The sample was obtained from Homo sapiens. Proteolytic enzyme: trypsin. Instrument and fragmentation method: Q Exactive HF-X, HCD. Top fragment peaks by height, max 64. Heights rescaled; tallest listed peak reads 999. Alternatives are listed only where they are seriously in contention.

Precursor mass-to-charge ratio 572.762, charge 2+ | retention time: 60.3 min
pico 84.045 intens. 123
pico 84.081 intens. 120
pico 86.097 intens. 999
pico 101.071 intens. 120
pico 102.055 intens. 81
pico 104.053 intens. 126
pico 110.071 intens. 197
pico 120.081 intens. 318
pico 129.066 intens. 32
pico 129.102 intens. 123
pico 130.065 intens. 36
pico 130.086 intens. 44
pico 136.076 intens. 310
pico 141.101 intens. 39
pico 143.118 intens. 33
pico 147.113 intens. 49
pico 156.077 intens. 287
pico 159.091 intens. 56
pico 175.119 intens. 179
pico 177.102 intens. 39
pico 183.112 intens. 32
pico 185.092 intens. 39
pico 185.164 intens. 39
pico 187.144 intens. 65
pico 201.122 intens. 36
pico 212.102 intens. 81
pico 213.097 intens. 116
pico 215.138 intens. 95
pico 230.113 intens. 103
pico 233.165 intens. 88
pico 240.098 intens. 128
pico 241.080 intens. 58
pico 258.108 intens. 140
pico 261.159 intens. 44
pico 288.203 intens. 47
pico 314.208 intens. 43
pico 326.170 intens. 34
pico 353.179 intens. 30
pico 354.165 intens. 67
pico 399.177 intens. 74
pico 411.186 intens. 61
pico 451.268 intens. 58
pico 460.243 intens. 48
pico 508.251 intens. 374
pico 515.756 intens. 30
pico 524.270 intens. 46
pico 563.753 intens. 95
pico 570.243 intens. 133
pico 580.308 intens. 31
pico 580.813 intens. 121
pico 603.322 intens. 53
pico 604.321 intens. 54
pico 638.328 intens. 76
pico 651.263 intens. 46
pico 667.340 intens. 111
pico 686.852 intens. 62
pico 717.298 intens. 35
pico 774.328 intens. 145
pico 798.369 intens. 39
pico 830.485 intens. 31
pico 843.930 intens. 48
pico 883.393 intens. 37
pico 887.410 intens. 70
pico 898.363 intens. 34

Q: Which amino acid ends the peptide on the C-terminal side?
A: Histidine, written H.

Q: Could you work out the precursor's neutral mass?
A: 1143.509 Da, the result of (m/z minus 1.00728) times 2.

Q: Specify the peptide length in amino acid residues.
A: 10 residues in total.

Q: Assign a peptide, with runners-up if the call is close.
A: QEIGFGNWGH (99%)

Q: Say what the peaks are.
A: 156.077 = y1 +H, 213.097 = y2 +G, 399.177 = y3 +W, 570.243 = y5 +GN, 717.298 = y6 +F, 774.328 = y7 +G, 887.410 = y8 +I, 258.108 = b2 +QE, 240.098 = b2-H2O, 241.080 = b2-NH3, 353.179 = b3-H2O, 354.165 = b3-NH3, 411.186 = b4-NH3, 101.071 = a1, 230.113 = a2, 563.753 = precursor-H2O++, 84.045 = E-H2O immonium, 86.097 = L/I immonium, 102.055 = E immonium, 110.071 = H immonium, 120.081 = F immonium, 159.091 = W immonium

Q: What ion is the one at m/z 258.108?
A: You are looking at b2 at m/z 258.108, which corresponds to the first 2 residues (QE), charge 1+.